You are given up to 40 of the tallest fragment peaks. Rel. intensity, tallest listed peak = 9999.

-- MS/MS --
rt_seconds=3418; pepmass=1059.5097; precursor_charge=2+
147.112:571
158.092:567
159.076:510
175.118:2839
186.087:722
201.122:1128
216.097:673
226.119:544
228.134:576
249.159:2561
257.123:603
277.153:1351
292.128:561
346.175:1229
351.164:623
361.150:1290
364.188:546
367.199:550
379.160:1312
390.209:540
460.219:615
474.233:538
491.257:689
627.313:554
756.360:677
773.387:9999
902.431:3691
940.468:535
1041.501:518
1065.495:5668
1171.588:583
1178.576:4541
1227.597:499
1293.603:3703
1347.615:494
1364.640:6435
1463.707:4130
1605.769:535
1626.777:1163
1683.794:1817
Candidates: {"YLSAGYVADLYEPNATTGGR": 0.99}
Mass error: -0.8 ppm; Explained intensity: 87%; Cleavages seen: 14 of 19; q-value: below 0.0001; Protein match: Uncharacterized protein (PHATRDRAFT_46303, B7G0S2); Residues: 203-222; Observed mass: 2117.005 Da
Ions assigned: 158.092 (y_1-NH3), 159.076 (internal-SA), 175.118 (y_1), 186.087 (internal-NA), 201.122 (internal-LS), 216.097 (internal-SAG), 249.159 (a_2), 277.153 (b_2), 292.128 (internal-AGY), 346.175 (b_3-H2O), 364.188 (b_3), 379.160 (internal-SAGY), 390.209 (y_4), 474.233 (b_5-H2O), 491.257 (y_5), 756.360 (y_8-NH3), 773.387 (y_8), 902.431 (y_9), 1065.495 (y_10), 1178.576 (y_11), 1293.603 (y_12), 1347.615 (y_13-NH3), 1364.640 (y_13), 1463.707 (y_14), 1626.777 (y_15), 1683.794 (y_16)

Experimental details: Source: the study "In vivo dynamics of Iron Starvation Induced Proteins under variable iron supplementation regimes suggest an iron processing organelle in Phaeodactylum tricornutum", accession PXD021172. The biological source of the sample is Phaeodactylum tricornutum. Recorded for this sample: material: cells. Protease for the digest: trypsin. For these measurements the instrument was Q Exactive Plus.